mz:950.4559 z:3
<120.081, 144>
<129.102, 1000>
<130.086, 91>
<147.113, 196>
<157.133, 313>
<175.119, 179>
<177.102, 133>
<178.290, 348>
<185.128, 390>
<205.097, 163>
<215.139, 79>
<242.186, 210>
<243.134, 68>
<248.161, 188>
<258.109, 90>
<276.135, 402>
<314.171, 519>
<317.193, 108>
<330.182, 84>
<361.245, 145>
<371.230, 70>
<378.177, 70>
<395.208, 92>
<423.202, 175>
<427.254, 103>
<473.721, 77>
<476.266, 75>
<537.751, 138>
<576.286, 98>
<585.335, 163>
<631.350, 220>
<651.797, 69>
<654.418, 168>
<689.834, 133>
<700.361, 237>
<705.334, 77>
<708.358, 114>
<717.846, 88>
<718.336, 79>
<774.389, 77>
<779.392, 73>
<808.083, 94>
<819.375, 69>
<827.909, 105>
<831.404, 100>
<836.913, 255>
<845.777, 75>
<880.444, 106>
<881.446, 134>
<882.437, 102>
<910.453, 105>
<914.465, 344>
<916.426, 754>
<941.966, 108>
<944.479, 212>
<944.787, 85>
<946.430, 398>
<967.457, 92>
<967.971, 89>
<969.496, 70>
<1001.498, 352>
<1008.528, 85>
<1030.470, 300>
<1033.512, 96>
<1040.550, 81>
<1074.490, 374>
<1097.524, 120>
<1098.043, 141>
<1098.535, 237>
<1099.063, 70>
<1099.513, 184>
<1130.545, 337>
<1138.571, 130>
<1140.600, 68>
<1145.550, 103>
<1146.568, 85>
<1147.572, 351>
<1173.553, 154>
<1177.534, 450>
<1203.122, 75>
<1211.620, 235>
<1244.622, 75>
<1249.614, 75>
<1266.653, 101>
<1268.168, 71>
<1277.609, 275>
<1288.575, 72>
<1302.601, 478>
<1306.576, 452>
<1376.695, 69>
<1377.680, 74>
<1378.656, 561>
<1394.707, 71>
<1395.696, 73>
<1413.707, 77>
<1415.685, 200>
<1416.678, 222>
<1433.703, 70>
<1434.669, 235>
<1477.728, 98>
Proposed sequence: VRITDDMDQVELKEFNPNEQSWR (very high, 99%)
Modified residues: none
Formula: C122H189N35O42S
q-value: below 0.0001
From protein: DnaJ homolog subfamily A member 4 (Dnaja4, Q9JMC3)
Organism: Mus musculus
Order not shown by the fragments: V1-D5, Q20-W22
Fragment annotation: 175.119 (y1); 576.286 (y4); 705.334 (y5); 819.375 (y6); 916.426 (y7); 1030.470 (y8); 1177.534 (y9); 1306.576 (y10); 1434.669 (y11); 717.846 (y11^2); 774.389 (y12^2); 585.335 (b5); 700.361 (b6); 831.404 (b7); 946.430 (b8); 473.721 (b8^2); 1074.490 (b9); 537.751 (b9^2); 1173.553 (b10); 1302.601 (b11); 651.797 (b11^2); 1415.685 (b12); 708.358 (b12^2); 836.913 (b14^2); 910.453 (b15^2); 967.457 (b16^2); 1288.575 (y10-18); 1416.678 (y11-18); 120.081 (b2-17^2); 827.909 (b14-18^2); 944.787 (parent-17^3); 371.230 (internal-ELK)

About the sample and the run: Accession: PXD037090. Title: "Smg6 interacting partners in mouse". Species sampled: Mus musculus. Sample details: material: chromatoid body from testis; genotype: control (Smg6 floxed, Ngn3-Cre negative); extract: DDX4 immunoprecipitation (chromatoid body isolation). Digestion enzyme: trypsin. Acquisition details: instrument LTQ Orbitrap Elite, fragmentation HCD.